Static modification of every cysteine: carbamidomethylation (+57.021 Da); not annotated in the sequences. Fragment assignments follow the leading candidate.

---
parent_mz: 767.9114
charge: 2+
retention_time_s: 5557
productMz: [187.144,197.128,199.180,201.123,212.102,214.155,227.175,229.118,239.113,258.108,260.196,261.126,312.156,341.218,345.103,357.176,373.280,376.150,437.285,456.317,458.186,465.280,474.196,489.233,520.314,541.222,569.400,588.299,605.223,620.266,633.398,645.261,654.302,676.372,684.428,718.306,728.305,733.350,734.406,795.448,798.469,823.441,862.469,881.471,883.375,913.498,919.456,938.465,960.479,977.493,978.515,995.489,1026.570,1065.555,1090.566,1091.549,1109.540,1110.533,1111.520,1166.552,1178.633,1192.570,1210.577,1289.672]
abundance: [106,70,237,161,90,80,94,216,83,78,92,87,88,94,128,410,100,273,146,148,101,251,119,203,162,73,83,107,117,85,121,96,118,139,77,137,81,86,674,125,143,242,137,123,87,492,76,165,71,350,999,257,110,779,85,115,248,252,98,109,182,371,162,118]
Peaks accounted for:
734.406	y6
881.471	y7
978.515	y8
1065.555	y9
1178.633	y10
229.118	b2
357.176	b3
1289.672	y11-NH3
201.123	a2
376.150	PYD internal
489.233	PYDL internal
588.299	PYDLV internal
620.266	PFPYD internal
733.350	PFPYDL internal
Peptide: VEQISPFPYDLVK (99%)
Elemental formula: C73H111N15O21
Calculated mass: 1533.8079 Da
Mass error: +0.2 ppm
Intensity explained: 38%
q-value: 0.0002
Source protein: 2-oxoglutarate dehydrogenase complex component E1 (g.37313, A0A1B6F0F5)
Precursor neutral mass: 1533.808 Da

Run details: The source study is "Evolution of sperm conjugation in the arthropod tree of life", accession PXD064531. Experimental condition: organism: Cuerna striata; material: spermatostyles (pooled from several males); extract: SDS-PAGE gel slice, in-gel tryptic digest; fraction: gel slice 2. Proteins were proteolysed with trypsin. The peptides were measured on Orbitrap Fusion Lumos.